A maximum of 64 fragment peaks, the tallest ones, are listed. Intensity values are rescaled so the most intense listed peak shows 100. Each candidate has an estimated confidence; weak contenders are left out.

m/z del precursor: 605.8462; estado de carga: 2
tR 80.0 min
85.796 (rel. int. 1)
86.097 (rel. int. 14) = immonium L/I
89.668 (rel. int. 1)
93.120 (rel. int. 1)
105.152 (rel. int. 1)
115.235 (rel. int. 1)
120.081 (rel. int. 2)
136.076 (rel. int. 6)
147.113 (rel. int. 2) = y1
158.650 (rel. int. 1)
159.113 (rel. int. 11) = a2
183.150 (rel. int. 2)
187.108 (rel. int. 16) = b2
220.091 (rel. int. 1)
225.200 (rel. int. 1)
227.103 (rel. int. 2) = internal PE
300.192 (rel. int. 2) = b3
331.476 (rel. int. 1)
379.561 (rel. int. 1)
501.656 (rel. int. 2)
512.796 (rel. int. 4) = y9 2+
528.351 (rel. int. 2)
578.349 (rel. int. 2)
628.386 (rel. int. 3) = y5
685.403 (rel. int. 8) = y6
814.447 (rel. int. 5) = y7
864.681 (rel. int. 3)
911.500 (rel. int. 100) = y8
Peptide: SVLPEGPVWVK
ID confidence: almost certain, 99%
Modified residues: none
Monoisotopic mass: 1209.6758 Da
Bond coverage: 6 of 10
Organism: Homo sapiens
Observed mass: 1209.678 Da
Order not shown by the fragments: S1-V2, P7-V10

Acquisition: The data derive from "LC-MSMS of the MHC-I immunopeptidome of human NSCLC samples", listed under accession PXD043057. This sample is of Homo sapiens origin. Sample details: material: lung tumor tissue; clinical group: non-small cell lung carcinoma; extract: MHC class I immunoprecipitation (W6/32), eluted peptides. The spectra come from peptides that were not subjected to protease digestion. Instrument for these spectra: orbitrap.